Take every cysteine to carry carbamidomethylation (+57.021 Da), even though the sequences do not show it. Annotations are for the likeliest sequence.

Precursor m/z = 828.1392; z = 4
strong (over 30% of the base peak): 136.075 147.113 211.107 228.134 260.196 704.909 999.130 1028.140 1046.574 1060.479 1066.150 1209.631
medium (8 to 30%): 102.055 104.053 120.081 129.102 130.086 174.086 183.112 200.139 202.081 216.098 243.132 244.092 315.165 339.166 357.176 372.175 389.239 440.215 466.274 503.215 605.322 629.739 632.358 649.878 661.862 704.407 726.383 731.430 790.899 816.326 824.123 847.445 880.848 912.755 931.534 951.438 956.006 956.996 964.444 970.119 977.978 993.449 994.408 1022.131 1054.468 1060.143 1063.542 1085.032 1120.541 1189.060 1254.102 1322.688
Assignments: 147.113 (y1 +K) | 260.196 (y2 +I) | 389.239 (y3 +E) | 632.358 (y5 +KD) | 731.430 (y6 +V) | 931.534 (y8 +SI) | 466.274 (y8++) | 1046.574 (y9 +D) | 1209.631 (y10 +Y) | 605.322 (y10++) | 661.862 (y11++ +I) | 726.383 (y12++ +E) | 790.899 (y13++ +E) | 847.445 (y14++ +L) | 1085.032 (y18++) | 1120.541 (y19++ +A) | 912.755 (y23+++) | 970.119 (y25+++ +GD) | 999.130 (y26+++ +S) | 1028.140 (y27+++ +S) | 1066.150 (y28+++ +N) | 228.134 (b2 +IN) | 315.165 (b3 +S) | 994.408 (b18++) | 129.102 (y1-H2O) | 130.086 (y1-NH3) | 211.107 (b2-NH3) | 200.139 (a2) | 174.086 (int(NS-CO)) | 202.081 (int(NS)) | 216.098 (int(SQ)) | 243.132 (int(LE)) | 372.175 (int(LEE)) | 503.215 (int(EMLE)) | 102.055 (imm E) | 104.053 (imm M) | 136.075 (imm Y)
Suggested sequence: INSSGDTEEHASQEMLEEIYDSIVKDEIK - 0.99
Mods: none
Precursor mass error: +1.1 ppm
Bonds covered: 19 of 28
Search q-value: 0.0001
Order not shown by the fragments: G5-D6, T7-H10, S12-M15, S22-I23, K25-D26

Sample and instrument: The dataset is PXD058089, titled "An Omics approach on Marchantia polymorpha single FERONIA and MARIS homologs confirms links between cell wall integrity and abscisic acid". The sample was sourced from Marchantia polymorpha. Sample details: run type: fraction series; material: thallus with rhizoids; pooled conditions: Tak-1, Tak-2, Mpfer-1, Mpmri-1; extract: strong cation exchange fractionation; fraction: SCX fraction 7. The enzyme used for digestion was trypsin. Instrument: Q Exactive Plus (fragmentation by HCD).